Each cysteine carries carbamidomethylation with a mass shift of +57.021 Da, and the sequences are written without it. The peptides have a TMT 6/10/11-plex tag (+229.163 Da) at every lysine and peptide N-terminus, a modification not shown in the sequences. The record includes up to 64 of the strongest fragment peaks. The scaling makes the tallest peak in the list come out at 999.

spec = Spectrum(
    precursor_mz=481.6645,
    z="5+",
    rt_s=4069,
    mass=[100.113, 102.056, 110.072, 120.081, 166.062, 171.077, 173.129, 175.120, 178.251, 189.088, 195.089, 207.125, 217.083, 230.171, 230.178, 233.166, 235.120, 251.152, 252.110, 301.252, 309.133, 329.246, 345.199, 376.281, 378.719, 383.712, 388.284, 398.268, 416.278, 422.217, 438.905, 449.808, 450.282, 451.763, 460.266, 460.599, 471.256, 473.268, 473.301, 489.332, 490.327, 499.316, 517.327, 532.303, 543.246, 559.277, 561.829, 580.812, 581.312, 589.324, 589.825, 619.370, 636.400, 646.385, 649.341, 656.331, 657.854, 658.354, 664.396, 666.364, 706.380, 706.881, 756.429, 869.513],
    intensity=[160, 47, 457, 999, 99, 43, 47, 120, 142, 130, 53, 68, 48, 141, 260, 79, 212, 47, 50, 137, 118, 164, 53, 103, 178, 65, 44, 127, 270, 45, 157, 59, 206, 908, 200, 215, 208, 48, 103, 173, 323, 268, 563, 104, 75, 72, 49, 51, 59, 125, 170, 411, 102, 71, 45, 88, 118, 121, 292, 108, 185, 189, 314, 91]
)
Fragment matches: 376.28 y_1 +K, 490.33 y_2 +N, 619.37 y_3 +E, 756.43 y_4 +H, 378.72 y_4++, 869.51 y_5 +I, 532.30 y_7++ +GH, 589.32 y_8++ +N, 657.85 y_9++ +H, 438.91 y_9+++, 706.38 y_10++ +P, 471.26 y_10+++, 329.25 b_1 +V, 416.28 b_2 +S, 517.33 b_3 +T, 664.40 b_4 +F, 473.30 y_2-NH3, 580.81 y_8-NH3++, 649.34 y_9-NH3++, 398.27 b_2-H2O, 499.32 b_3-H2O, 646.39 b_4-H2O, 301.25 a_1, 388.28 a_2, 489.33 a_3, 636.40 a_4, 171.08 int. ST-H2O, 189.09 int. ST, 195.09 int. GH, 207.13 int. PH-CO, 217.08 int. SE, 235.12 int. PH, 251.15 int. HI, 252.11 int. HN, 309.13 int. HNG, 422.22 int. NGHI, 543.25 int. PHNGH, 656.33 int. PHNGHI, 102.06 immonium E, 110.07 immonium H, 120.08 immonium F, 230.17 intact tag, 581.31 y_8-NH3++ isotope, 589.83 y_8++ isotope, 658.35 y_9++ isotope, 706.88 y_10++ isotope
Top hit: VSTFLSEPHNGHIHENK - 99%
Elemental formula: C101[13C]8H168N28[15N]2O31
Monoisotopic mass: 2403.2701 Da
Mass error: +6.7 ppm
Bonds covered: 13 of 16
Protein match: Abortive phage infection protein C-terminal domain-containing protein (Dhaf_2826, B8FXD1)
Protein's organism: Desulfitobacterium hafniense
Measured neutral mass: 2403.286 Da

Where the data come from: The biological source of the sample is Desulfitobacterium hafniense DCB-2. Sample conditions: strain: DCB-2; material: cells; extract: OFF-Gel peptide fraction; fraction: 08. The digestion used trypsin. The instrument in this experiment was Orbitrap Fusion Lumos; ions were fragmented by HCD.